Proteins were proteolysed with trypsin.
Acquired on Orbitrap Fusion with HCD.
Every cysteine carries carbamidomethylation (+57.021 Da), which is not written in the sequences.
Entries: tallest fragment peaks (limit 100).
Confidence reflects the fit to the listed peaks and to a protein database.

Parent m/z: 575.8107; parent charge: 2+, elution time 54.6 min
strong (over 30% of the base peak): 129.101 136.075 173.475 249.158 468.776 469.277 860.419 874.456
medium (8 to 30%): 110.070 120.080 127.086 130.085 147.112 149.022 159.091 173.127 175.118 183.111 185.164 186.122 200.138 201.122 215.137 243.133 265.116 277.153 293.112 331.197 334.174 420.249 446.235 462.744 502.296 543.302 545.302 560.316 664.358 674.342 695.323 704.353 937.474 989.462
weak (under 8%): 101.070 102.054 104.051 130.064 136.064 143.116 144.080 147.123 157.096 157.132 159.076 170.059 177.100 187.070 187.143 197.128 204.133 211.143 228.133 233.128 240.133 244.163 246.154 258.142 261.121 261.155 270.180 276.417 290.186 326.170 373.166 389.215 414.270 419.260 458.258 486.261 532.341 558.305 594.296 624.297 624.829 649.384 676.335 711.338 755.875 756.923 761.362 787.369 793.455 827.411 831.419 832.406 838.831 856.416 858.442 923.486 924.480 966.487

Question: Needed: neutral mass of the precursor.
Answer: Evaluating 2 × (m/z − 1.00728) gives 1149.607 Da.

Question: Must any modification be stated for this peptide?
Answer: None.

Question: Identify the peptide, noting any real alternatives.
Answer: YIGISDLQNK - 0.99

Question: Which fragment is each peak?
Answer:
| m/z | ion |
|---|---|
| 101.070 | Imm-Q |
| 129.101 | y1-H2O |
| 130.085 | y1-NH3 |
| 136.075 | Imm-Y |
| 147.112 | y1 |
| 240.133 | internal GIS-H2O |
| 249.158 | a2 |
| 258.142 | internal GIS |
| 261.155 | y2 |
| 277.153 | b2 |
| 334.174 | b3 |
| 389.215 | y3 |
| 502.296 | y4 |
| 704.353 | y6 |
| 874.456 | y8 |

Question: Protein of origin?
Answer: Complement C3-like protein (ROHU_036504, A0A498MYP0), residues 1542 to 1551; number of other genes with the same peptide: 1.

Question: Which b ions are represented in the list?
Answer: b2 and b3.

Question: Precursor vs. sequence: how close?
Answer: Theoretical m/z 575.8088; mass error +3.4 ppm.